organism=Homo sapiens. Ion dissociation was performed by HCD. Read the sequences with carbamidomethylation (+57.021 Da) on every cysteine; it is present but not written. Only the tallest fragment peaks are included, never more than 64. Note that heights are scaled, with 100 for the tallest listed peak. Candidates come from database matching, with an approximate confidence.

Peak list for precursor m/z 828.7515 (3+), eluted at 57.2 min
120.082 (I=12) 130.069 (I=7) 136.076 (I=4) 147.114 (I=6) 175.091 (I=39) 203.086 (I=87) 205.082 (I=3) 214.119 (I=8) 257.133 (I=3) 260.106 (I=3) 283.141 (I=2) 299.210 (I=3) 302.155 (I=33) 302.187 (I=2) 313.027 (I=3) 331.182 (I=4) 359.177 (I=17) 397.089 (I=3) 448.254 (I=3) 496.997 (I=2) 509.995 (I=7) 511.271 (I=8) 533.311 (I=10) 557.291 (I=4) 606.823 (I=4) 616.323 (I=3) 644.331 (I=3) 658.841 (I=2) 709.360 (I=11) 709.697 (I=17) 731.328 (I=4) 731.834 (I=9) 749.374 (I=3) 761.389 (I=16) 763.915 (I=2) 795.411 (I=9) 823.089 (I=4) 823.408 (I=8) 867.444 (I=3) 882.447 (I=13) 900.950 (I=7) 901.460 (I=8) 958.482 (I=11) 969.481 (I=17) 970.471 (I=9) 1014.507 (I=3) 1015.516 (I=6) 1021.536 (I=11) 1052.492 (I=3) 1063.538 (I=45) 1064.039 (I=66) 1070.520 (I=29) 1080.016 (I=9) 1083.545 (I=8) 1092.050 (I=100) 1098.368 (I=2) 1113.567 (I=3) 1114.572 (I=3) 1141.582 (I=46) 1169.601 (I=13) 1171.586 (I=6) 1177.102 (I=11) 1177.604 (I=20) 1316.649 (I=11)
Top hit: MAVGPIDFSHLFVTSSFDWTVK
Estimated confidence: firm
Modifications: none; Observed mass: 2483.233 Da; Order taken from the database: P5-D7, F8-L11, F17-D18, W19-V21
Ion assignments: [(120.08, "imm. F"), (147.11, "y1"), (175.09, "a2"), (203.09, "b2"), (302.16, "b3"), (331.18, "a4"), (359.18, "b4"), (533.31, "y4"), (658.84, "y11++"), (761.39, "y20+++"), (795.41, "y6"), (882.45, "y7"), (900.95, "y15++"), (969.48, "y8"), (1063.54, "y18++"), (1064.04, "y18++ isotope"), (1070.52, "y9"), (1083.55, "y19-NH3++"), (1092.05, "y19++"), (1141.58, "y20++"), (1169.60, "y10"), (1177.10, "y21++"), (1177.60, "y21++ isotope"), (1316.65, "y11")]